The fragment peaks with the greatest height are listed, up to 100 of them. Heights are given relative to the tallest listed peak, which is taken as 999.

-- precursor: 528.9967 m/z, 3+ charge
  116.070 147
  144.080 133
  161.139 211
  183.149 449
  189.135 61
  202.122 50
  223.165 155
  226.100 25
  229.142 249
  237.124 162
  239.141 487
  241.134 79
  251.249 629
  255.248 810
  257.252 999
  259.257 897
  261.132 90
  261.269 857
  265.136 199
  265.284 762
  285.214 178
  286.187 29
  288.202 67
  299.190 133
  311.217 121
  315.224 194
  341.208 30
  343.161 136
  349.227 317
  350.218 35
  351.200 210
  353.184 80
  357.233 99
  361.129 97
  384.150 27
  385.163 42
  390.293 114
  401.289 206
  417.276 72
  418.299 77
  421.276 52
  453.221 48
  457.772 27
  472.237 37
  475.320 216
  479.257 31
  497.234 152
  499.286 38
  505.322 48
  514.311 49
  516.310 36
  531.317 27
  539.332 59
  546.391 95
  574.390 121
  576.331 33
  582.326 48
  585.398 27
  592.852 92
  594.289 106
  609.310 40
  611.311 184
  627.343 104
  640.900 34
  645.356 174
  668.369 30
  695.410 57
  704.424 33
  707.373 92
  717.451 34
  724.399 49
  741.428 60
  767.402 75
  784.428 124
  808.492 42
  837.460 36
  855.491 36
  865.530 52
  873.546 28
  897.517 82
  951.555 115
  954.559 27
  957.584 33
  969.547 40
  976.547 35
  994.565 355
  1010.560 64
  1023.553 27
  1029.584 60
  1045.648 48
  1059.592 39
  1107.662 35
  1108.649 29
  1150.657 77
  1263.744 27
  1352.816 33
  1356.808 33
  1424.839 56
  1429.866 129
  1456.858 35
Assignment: (tmtpro)-LGVPIREDLLR (0.90)
Calculated monoisotopic mass: 1583.9684 Da; Cleavages seen: 8 of 10; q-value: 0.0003; From protein: Na(+)/H(+) exchange regulatory cofactor NHE-RF (Slc9a3r1, G3GTH2); Species: Cricetulus griseus
Explained peaks: 994.57: y8-NH3, 475.32: b2, 401.29: y3, 645.36: y5, 784.43: y6-NH3, 574.39: b3, 627.34: y5-H2O, 546.39: a3, 592.85: b8++, 897.52: y7-NH3, 1150.66: y10-NH3, 418.30: b1, 288.20: y2, 499.29: y4-NH3, 516.31: y4, 457.77: y7++

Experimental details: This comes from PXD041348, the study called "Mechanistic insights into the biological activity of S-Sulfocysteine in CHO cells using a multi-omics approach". organism=Cricetulus griseus. Sample conditions: run type: fraction series; strain: CHO-K1 GS; material: cells; extract: tryptic peptides, high pH reversed-phase fraction; fraction: fraction 3. Protease: trypsin. Instrument: timsTOF Pro.